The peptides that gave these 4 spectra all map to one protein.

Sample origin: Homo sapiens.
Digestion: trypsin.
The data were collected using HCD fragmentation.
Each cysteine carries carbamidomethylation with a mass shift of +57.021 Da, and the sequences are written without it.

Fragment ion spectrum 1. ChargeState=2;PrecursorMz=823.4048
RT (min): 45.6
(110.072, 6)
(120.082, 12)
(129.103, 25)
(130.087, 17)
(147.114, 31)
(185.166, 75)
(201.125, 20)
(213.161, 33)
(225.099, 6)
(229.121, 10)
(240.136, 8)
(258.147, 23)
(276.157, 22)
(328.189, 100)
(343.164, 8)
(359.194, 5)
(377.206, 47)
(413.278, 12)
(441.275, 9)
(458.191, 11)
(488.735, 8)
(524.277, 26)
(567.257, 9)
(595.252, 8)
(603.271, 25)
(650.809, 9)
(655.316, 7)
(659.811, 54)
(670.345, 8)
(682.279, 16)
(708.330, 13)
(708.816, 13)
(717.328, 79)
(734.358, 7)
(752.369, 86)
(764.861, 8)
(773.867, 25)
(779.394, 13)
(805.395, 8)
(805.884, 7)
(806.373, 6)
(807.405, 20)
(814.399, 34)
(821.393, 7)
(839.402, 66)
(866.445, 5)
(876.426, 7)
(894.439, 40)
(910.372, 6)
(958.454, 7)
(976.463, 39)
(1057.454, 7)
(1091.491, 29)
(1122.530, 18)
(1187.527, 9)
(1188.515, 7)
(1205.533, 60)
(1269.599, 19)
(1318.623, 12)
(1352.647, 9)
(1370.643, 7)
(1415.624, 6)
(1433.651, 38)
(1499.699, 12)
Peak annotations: 147.114 (y1 +K); 276.157 (y2 +E); 377.206 (y3 +T); 524.277 (y4 +F); 655.316 (y5 +M); 752.369 (y6 +P); 839.402 (y7 +S); 976.463 (y8 +H); 488.735 (y8(2+)); 1091.491 (y9 +D); 1205.533 (y10 +N); 603.271 (y10(2+)); 1318.623 (y11 +I); 659.811 (y11(2+)); 1433.651 (y12 +D); 717.328 (y12(2+)); 773.867 (y13(2+) +I); 213.161 (b2 +VI); 328.189 (b3 +D); 441.275 (b4 +I); 670.345 (b6 +ND); 807.405 (b7 +H); 894.439 (b8 +S); 1122.530 (b10 +PM); 1269.599 (b11 +F); 1370.643 (b12 +T); 1499.699 (b13 +E); 129.103 (y1-H2O); 130.087 (y1-NH3); 258.147 (y2-H2O); 359.194 (y3-H2O); 734.358 (y6-H2O); 821.393 (y7-H2O); 958.454 (y8-H2O); 1187.527 (y10-H2O); 1188.515 (y10-NH3); 650.809 (y11-H2O(2+)); 1415.624 (y12-H2O); 708.816 (y12-NH3(2+)); 764.861 (y13-H2O(2+)); 876.426 (b8-H2O); 1352.647 (b12-H2O); 185.166 (a2); 413.278 (a4); 866.445 (a8); 814.399 (prec-H2O(2+)); 201.125 (int. ID-CO); 225.099 (int. HS); 229.121 (int. ID); 343.164 (int. DIN); 458.191 (int. DIND); 110.072 (imm. H); 120.082 (imm. F)
Likeliest peptide: VIDINDHSPMFTEK
Certainty: firm

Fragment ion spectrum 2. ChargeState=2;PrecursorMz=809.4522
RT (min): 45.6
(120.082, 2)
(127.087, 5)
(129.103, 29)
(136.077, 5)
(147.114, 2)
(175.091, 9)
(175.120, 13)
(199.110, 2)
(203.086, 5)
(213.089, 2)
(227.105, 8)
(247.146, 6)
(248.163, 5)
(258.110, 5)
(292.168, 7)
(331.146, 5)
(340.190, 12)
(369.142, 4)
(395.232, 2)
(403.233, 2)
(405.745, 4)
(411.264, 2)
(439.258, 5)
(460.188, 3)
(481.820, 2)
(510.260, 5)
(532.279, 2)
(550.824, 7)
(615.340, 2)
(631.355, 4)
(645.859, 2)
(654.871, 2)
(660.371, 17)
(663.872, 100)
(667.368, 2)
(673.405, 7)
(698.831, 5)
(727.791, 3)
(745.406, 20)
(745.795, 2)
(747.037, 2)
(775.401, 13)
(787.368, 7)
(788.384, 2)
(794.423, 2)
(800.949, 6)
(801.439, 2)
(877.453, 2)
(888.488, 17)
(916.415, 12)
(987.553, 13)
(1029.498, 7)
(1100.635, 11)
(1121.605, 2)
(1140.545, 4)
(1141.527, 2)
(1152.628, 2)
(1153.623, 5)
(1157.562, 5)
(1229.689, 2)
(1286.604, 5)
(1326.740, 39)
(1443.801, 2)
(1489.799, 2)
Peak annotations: 175.120 (y1 +R); 403.233 (y3 +LD); 532.279 (y4 +E); 660.371 (y5 +K); 775.401 (y6 +D); 888.488 (y7 +L); 987.553 (y8 +V); 1100.635 (y9 +L); 550.824 (y9(2+)); 1229.689 (y10 +E); 615.340 (y10(2+)); 1326.740 (y11 +P); 663.872 (y11(2+)); 1489.799 (y12 +Y); 745.406 (y12(2+)); 292.168 (b2 +KY); 631.355 (b5 +PEL); 1443.801 (b12); 654.871 (y11-H2O(2+)); 800.949 (prec-NH3(2+)); 199.110 (int. PE-CO); 227.105 (int. PE); 340.190 (int. PEL); 439.258 (int. PELV); 667.368 (int. PELVLD); 136.077 (imm. Y)
Likeliest peptide: KYPELVLDKELDR
Certainty: firm

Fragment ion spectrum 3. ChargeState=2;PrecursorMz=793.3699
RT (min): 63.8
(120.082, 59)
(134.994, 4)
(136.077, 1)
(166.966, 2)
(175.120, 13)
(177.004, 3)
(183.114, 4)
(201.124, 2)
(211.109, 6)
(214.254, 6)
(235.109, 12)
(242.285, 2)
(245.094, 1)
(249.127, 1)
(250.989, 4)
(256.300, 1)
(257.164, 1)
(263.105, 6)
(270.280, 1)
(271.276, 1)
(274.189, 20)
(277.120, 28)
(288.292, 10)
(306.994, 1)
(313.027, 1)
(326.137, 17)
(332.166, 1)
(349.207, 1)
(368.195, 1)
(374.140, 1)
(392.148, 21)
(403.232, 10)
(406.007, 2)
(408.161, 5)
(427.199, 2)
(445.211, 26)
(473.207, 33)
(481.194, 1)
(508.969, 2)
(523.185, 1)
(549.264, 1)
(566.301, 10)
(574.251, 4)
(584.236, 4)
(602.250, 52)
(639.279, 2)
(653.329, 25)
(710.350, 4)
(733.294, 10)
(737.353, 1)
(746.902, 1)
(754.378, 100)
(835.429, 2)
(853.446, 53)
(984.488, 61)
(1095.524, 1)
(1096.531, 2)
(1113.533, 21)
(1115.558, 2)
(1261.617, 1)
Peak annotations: 175.120 (y1 +R); 274.189 (y2 +V); 403.232 (y3 +E); 566.301 (y4 +Y); 653.329 (y5 +S); 754.378 (y6 +T); 853.446 (y7 +V); 984.488 (y8 +M); 1113.533 (y9 +E); 211.109 (b2 +(-17.03)-QV); 326.137 (b3 +D); 473.207 (b4 +F); 602.250 (b5 +E); 733.294 (b6 +M); 257.164 (y2-NH3); 549.264 (y4-NH3); 737.353 (y6-NH3); 835.429 (y7-H2O); 1095.524 (y9-H2O); 584.236 (b5-H2O); 183.114 (a2); 445.211 (a4); 574.251 (a5); 201.124 (int. VT); 235.109 (int. DF-CO); 249.127 (int. FE-CO); 263.105 (int. DF); 277.120 (int. FE); 332.166 (int. MVT); 374.140 (int. DFE-H2O); 392.148 (int. DFE); 408.161 (int. FEM); 481.194 (int. TSYE); 523.185 (int. DFEM); 120.082 (imm. F); 136.077 (imm. Y); 1096.531 (y9-H2O M+1)
Likeliest peptide: (-17.03)-QVDFEMVTSYEVR
Certainty: firm

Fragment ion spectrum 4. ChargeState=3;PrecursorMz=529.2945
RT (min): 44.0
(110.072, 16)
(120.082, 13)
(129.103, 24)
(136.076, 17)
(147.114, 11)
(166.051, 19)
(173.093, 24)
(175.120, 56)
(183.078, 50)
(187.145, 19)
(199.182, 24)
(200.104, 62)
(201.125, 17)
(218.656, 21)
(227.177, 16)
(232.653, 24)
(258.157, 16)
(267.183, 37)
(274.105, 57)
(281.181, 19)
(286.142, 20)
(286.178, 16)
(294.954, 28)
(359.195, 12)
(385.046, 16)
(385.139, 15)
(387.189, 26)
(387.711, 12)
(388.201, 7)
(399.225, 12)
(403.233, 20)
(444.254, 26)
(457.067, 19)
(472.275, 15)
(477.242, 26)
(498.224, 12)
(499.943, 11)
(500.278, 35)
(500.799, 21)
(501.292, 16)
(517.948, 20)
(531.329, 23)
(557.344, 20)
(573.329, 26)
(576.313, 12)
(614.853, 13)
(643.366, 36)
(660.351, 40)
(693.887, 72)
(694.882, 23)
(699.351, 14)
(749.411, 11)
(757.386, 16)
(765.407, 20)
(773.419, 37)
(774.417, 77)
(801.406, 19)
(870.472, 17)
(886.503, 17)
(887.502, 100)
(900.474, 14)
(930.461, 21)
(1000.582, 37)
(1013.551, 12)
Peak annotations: 175.120 (y1 +R); 403.233 (y3 +LD); 531.329 (y4 +K); 774.417 (y6 +NE); 387.711 (y6(2+)); 887.502 (y7 +I); 444.254 (y7(2+)); 1000.582 (y8 +L); 500.799 (y8(2+)); 557.344 (y9(2+) +L); 614.853 (y10(2+) +D); 643.366 (y11(2+) +G); 693.887 (y12(2+) +T); 200.104 (b2 +AQ); 757.386 (y6-NH3); 870.472 (y7-NH3); 749.411 (y13-NH3(2+)); 183.078 (b2-NH3); 199.182 (int. LL-CO); 227.177 (int. LL); 274.105 (int. TGD); 286.142 (int. GDL); 387.189 (int. TGDL); 399.225 (int. GDLL)
Likeliest peptide: AQTGDLLINEKLDR
Certainty: firm

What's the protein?
Protocadherin beta-16 (PCDHB16, Q9NRJ7).

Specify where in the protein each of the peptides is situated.
AQTGDLLINEKLDR (79-92), VIDINDHSPMFTEK (123-136), KYPELVLDKELDR (190-202), QVDFEMVTSYEVR (306-318).

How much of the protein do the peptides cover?
Covered residues: 54/776 (7%).